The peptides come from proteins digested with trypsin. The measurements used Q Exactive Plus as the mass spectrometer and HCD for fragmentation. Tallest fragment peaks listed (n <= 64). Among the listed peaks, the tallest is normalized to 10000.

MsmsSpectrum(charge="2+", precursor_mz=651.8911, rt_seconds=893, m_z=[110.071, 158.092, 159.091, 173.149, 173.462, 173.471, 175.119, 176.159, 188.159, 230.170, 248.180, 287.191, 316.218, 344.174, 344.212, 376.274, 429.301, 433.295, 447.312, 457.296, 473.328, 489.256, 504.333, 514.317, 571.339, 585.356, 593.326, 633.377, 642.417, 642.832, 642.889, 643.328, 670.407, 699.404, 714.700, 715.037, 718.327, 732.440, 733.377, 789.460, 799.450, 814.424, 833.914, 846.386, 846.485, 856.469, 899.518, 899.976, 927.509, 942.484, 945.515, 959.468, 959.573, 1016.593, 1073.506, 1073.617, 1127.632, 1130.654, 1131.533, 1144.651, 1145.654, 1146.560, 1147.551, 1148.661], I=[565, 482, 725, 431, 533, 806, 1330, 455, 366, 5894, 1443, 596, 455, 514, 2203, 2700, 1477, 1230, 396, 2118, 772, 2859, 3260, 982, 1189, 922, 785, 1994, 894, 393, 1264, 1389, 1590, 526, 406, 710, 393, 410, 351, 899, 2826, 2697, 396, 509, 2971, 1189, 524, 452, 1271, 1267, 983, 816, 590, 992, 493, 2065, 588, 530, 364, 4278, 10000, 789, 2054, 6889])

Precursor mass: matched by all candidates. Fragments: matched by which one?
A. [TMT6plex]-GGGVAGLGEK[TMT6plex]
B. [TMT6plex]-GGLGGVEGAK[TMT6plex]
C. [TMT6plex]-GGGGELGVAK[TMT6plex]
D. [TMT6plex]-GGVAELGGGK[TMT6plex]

[TMT6plex]-GGLGGVEGAK[TMT6plex], listed as B.

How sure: confident
Labelled peaks: 376.274 y1, 447.312 y2, 504.333 y3, 633.377 y4, 732.440 y5, 789.460 y6, 846.485 y7, 959.573 y8, 1016.593 y9, 287.191 b1, 344.212 b2, 457.296 b3, 514.317 b4, 571.339 b5, 670.407 b6, 799.450 b7, 856.469 b8, 927.509 b9, 316.218 a2, 429.301 a3, 899.518 a9, 642.889 p-H2O^2, 230.170 cleaved tag
Probable co-eluting peptide: [TMT6plex]-NLQNDQWR [z=2] - 175.119 y1, 489.256 y3, 585.356 b3, 718.327 y5, 814.424 b5, 846.386 y6, 942.484 b6, 959.468 y7